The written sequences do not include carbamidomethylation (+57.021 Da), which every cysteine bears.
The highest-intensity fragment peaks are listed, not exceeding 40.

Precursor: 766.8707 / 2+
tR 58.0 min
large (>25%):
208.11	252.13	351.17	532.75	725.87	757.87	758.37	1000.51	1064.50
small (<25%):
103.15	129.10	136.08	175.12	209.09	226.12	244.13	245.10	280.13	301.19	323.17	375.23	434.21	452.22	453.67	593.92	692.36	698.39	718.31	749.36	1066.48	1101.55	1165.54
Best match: QPAATPM[+15.9949]QTSELSR, probable
Mods: oxidation on M7; Chemical formula: C62H105N19O24S; Monoisotopic mass: 1531.7301 Da; Protein's organism: Mus musculus; Measured neutral mass: 1531.727 Da
Assignments: 758.37 is prec-NH3++ | 757.87 is prec-H2O++ | 1000.51 is y9-CH4SO | 1064.50 is y9 | 532.75 is y9++ | 208.11 is b2-H2O | 351.17 is b4-NH3 | 452.22 is b5-NH3 | 226.12 is b2 | 244.13 is int(AAT) | 175.12 is y1 | 1101.55 is y10-CH4SO | 1165.54 is y10 | 209.09 is b2-NH3 | 692.36 is y6 | 375.23 is y3 | 245.10 is int(PM[+15.9949]) | 280.13 is b3-NH3

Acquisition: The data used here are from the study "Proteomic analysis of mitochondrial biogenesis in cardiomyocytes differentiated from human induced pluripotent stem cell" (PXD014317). The study covers Homo sapiens and Mus musculus. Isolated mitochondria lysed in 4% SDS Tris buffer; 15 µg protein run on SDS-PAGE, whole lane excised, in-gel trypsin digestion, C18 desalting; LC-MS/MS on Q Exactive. The sample: material: heart; time: adult (90 days); extract: mitochondria-enriched protein extract. The protease here was trypsin. Run on Q Exactive.